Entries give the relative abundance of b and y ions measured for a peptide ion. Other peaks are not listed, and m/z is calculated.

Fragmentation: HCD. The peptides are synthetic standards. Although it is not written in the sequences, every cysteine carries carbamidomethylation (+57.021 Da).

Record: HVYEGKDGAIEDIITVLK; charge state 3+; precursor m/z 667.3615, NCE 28
147.113,0.239 "y1"
237.135,0.680 "b2"
260.197,0.194 "y2"
359.265,0.062 "y3"
400.198,0.024 "b3"
415.196,0.097 "b7++"
460.313,0.102 "y4"
479.225,0.098 "b9++"
529.241,0.085 "b4"
535.767,0.117 "b10++"
573.397,0.083 "y5"
586.262,0.070 "b5"
600.288,0.062 "b11++"
657.802,0.198 "b12++"
686.481,0.105 "y6"
714.344,0.171 "b13++"
714.357,0.171 "b6"
736.422,0.187 "y14++"
770.886,0.070 "b14++"
800.943,0.148 "y15++"
801.508,0.158 "y7"
821.410,0.110 "b15++"
829.384,0.031 "b7"
870.944,0.094 "b16++"
882.475,1.000 "y16++"
930.551,0.440 "y8"
932.009,0.238 "y17++"
957.442,0.066 "b9"
1043.635,0.181 "y9"
1171.693,0.070 "y11"
1286.720,0.062 "y12"

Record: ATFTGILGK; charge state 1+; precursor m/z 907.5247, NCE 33
147.113,0.135 "y1"
173.092,0.066 "b2"
204.134,0.456 "y2"
317.218,1.000 "y3"
320.160,0.054 "b3"
421.208,0.146 "b4"
430.302,0.202 "y4"
478.230,0.646 "b5"
487.324,0.406 "y5"
588.372,0.340 "y6"
591.314,0.338 "b6"
704.398,0.077 "b7"
735.440,0.179 "y7"
761.419,0.016 "b8"
836.488,0.046 "y8"

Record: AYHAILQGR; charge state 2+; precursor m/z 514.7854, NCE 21
232.140,0.023 "y2"
235.108,0.025 "b2"
360.199,0.054 "y3"
372.167,0.278 "b3"
397.735,1.000 "y7++"
443.204,0.161 "b4"
473.283,0.116 "y4"
479.267,0.059 "y8++"
556.288,0.104 "b5"
586.367,0.189 "y5"
657.404,0.353 "y6"
669.372,0.038 "b6"
794.463,0.080 "y7"
797.430,0.020 "b7"

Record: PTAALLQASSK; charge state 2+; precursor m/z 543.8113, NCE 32
147.113,0.353 "y1"
199.108,0.651 "b2"
234.145,0.097 "y2"
270.145,0.374 "b3"
321.177,0.182 "y3"
341.182,0.365 "b4"
392.214,0.300 "y4"
454.266,0.151 "b5"
520.273,0.285 "y5"
633.357,0.606 "y6"
746.441,0.433 "y7"
817.478,0.495 "y8"
888.515,1.000 "y9"
989.563,0.731 "y10"

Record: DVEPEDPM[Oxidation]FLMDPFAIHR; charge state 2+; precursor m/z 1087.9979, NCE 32
175.119,0.157 "y1"
215.103,0.164 "b2"
312.178,0.209 "y2"
344.145,0.054 "b3"
425.262,0.081 "y3"
496.299,0.054 "y4"
740.420,1.000 "y6"
745.868,0.286 "y12++"
803.381,0.045 "y13++"
855.447,0.145 "y7"
916.429,0.271 "y15++"
986.488,0.260 "y8"
1099.572,0.152 "y9"
1246.640,0.150 "y10"
1490.728,0.161 "y12"
1605.755,0.031 "y13"

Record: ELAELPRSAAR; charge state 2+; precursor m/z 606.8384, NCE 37
175.119,1.000 "y1"
243.134,0.598 "b2"
246.156,0.039 "y2"
314.171,0.382 "b3"
317.193,0.060 "y3"
329.193,0.328 "y6++"
385.735,0.914 "y7++"
404.225,0.209 "y4"
443.214,0.233 "b4"
450.257,0.079 "y8++"
484.264,0.042 "b9++"
485.775,0.239 "y9++"
542.317,0.709 "y10++"
556.298,0.019 "b5"
657.379,0.181 "y6"
770.463,0.054 "y7"
809.452,0.039 "b7"
899.506,0.048 "y8"
967.521,0.071 "b9"
970.543,0.090 "y9"
1038.558,0.232 "b10"

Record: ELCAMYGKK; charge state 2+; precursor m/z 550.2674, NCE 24
147.113,0.226 "y1"
243.134,0.230 "b2"
275.208,0.018 "y2"
332.229,0.202 "y3"
349.189,0.021 "y6++"
403.165,0.119 "b3"
429.204,0.699 "y7++"
474.202,0.044 "b4"
485.746,0.258 "y8++"
495.293,0.302 "y4"
605.242,0.022 "b5"
626.333,0.365 "y5"
697.370,0.586 "y6"
768.305,0.019 "b6"
857.401,1.000 "y7"

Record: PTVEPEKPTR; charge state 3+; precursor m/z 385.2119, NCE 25
175.119,0.061 "y1"
187.113,0.116 "y3++"
199.108,0.151 "b2"
251.161,0.067 "y4++"
276.167,0.025 "y2"
298.176,0.032 "b3"
364.208,0.662 "y6++"
373.219,0.806 "y3"
427.219,0.286 "b4"
428.730,0.166 "y7++"
478.264,0.325 "y8++"
501.314,0.140 "y4"
524.271,0.055 "b5"
528.788,1.000 "y9++"
630.357,0.041 "y5"
653.314,0.150 "b6"
727.410,0.331 "y6"
856.452,0.123 "y7"